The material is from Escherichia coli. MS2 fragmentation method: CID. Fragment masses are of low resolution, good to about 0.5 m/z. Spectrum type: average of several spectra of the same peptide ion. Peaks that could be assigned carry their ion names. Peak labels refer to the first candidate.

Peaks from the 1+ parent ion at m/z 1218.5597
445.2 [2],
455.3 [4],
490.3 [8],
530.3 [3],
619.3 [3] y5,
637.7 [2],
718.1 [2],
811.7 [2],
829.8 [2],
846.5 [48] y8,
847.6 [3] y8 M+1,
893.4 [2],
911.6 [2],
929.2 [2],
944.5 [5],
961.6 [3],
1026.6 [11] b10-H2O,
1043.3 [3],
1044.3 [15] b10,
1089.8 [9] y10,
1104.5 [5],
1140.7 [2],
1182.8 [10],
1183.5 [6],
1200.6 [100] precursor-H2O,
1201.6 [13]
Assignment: EKDGAVEAEDR (firm, 99%)
Modifications: none; Molecular formula: C48H79N15O22; Bonds covered: 4 of 10; Stretches of unproven order: K2-D3, G4-V6, E7-D10